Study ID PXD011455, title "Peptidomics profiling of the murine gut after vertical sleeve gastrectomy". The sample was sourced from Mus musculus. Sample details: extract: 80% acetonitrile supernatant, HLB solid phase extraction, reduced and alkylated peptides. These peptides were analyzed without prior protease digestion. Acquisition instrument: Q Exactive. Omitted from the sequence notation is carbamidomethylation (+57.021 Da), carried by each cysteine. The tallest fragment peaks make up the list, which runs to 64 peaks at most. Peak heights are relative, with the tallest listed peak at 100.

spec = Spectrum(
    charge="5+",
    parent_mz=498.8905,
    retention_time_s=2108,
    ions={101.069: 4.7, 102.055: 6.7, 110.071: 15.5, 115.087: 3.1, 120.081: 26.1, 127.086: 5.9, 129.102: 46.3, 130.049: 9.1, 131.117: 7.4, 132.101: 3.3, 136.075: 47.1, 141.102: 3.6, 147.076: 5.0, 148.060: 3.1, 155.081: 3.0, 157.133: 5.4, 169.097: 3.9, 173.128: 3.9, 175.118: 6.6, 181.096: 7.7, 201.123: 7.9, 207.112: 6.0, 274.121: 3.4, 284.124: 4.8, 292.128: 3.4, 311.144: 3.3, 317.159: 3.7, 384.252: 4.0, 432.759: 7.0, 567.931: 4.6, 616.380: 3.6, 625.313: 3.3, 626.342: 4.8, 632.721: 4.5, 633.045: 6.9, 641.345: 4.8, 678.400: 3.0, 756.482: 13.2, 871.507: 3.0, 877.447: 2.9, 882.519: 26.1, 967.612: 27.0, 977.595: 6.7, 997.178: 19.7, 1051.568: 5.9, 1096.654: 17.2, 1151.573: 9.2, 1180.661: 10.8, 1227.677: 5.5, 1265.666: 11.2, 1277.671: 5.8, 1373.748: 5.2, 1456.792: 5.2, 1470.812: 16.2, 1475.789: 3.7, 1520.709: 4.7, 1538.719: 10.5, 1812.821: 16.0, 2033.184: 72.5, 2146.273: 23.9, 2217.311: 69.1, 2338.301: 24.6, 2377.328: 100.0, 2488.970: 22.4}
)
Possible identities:
1) LCAIHAKRVTIMPKDIQLARR | 99%
Mass error: -1.5 ppm
Bond coverage: 8 of 20
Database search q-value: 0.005
Explained peaks:
- y1 +R, 175.118
- y6, 756.482
- y7 +D, 871.507
- y9 +PK, 1096.654
- y17, 2033.184
- y17+++, 678.400
- y18 +I, 2146.273
- y19 +A, 2217.311
- y20 +C, 2377.328
- b2 +LC, 274.121
- y20-NH3++, 1180.661
- a3, 317.159
- int(VT-CO), 173.128
- int(VT), 201.123
- imm(Q), 101.069
- imm(H), 110.071